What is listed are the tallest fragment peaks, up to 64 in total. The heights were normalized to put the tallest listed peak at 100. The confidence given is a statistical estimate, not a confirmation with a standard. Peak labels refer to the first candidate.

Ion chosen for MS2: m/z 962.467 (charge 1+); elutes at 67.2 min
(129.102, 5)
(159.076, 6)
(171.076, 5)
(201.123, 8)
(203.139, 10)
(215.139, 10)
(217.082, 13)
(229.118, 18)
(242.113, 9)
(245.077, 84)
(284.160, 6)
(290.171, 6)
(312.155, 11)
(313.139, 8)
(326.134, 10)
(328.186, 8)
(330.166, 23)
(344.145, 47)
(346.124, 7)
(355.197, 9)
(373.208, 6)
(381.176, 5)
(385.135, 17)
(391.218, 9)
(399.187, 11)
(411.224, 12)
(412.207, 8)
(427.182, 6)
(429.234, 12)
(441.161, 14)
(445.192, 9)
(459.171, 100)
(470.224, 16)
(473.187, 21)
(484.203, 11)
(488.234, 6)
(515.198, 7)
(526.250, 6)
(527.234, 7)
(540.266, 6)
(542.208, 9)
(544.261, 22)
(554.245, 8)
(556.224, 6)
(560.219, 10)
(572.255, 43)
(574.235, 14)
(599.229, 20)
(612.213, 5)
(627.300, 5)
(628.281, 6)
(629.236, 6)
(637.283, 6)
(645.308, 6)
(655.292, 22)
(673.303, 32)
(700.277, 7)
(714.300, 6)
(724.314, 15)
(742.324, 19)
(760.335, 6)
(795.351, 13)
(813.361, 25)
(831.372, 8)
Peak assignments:
203.139	y2
290.171	y3
391.218	y4
245.077	b2
344.145	b3
459.171	b4
572.255	b5
673.303	b6
760.335	b7
831.372	b8
373.208	y4-H2O
441.161	b4-H2O
554.245	b5-H2O
655.292	b6-H2O
742.324	b7-H2O
813.361	b8-H2O
217.082	a2
544.261	a5
645.308	a6
159.076	int(SA)
201.123	int(EV-CO)
215.139	int(LT)
229.118	int(EV)
312.155	int(DLT-H2O)
328.186	int(VDL)
330.166	int(DLT)
429.234	int(VDLT)
Leading candidate: DEVDLTSAL [0.99]
Modifications: none
Calculated mass: 961.4604 Da
Explained intensity: 63%
Bond coverage: 7 of 8
Source protein: Inosine-5'-monophosphate dehydrogenase 1 (IMPDH1, P20839)
Protein positions: 47-55
Observed mass: 961.460 Da
Stretches of unproven order: D1-E2

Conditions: Source organism: Homo sapiens. Sample conditions: strain: LP-1; material: cell line MHC class I immunopeptides; extract: 50% acetonitrile C18 elution. Enzyme field: none; sample not digested. Spectra were acquired by HCD fragmentation; the instrument was Q Exactive.